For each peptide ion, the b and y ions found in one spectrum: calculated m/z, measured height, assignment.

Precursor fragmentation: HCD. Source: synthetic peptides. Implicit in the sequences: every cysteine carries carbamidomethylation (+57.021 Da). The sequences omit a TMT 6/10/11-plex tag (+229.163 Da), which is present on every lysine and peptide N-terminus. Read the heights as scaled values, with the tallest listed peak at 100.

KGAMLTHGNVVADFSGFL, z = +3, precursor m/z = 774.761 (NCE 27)
132.102  5 y1
279.170  35 y2
336.192  7 y3
423.224  9 y4
480.309  2 b5^2
530.833  2 b6^2
570.292  9 y5
599.363  19 b7^2
627.873  5 b8^2
684.895  23 b9^2
734.429  53 b10^2
756.356  7 y7
783.963  91 b11^2
819.482  49 b12^2
876.995  100 b13^2
950.529  35 b14^2
994.045  21 b15^2
1022.556  88 b16^2
1096.090  9 b17^2

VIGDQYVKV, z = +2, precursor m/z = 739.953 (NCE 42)
329.239  100 b1
442.323  31 b2
475.344  52 y2
499.344  9 b3
574.413  23 y3
614.371  69 b4
681.413  6 b8^2
737.476  16 y4
742.430  35 b5
865.534  16 y5
905.493  28 b6
1004.561  15 b7
1037.583  13 y7
1150.667  14 y8

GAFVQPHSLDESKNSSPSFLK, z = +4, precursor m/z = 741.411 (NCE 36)
120.081  5 imm(F)
287.192  2 b1
358.229  10 b2
376.276  29 y1
410.760  6 y5^2
483.772  17 b7^2
489.360  15 y2
505.297  50 b3
527.288  15 b8^2
583.830  3 b9^2
604.366  53 b4
619.009  3 b13^3
636.428  9 y3
641.343  11 b10^2
657.023  3 b14^3
686.034  4 b15^3
705.864  3 b11^2
712.056  7 y15^3
715.044  7 b16^3
723.460  8 y4
732.424  100 b5
733.443  41 y9^2
744.407  14 y16^3
749.380  2 b12^2
776.406  4 b18^3
776.959  15 y10^2
820.513  36 y5
829.477  2 b6
841.480  22 y11^2
898.993  25 y12^2
907.545  10 y6
955.535  29 y13^2
966.536  3 b7
985.031  2 b14^2
994.577  7 y7
999.051  60 y14^2
1067.581  13 y15^2
1072.063  2 b16^2
1108.620  7 y8
1116.107  20 y16^2

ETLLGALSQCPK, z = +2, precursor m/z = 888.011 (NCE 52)
359.213  100 b1
376.276  21 y1
460.260  78 b2
473.328  26 y2
573.345  30 b3
633.359  2 y3
686.429  12 b4
743.450  19 b5
814.487  6 b6

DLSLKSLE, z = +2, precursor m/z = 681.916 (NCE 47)
148.060  1 y1
261.145  1 y2
345.197  100 b1
458.281  31 b2
508.331  5 b5^2
545.313  57 b3
551.847  3 b6^2
658.397  15 b4
705.434  9 y4
818.518  3 y5
905.551  3 y6
1018.635  2 y7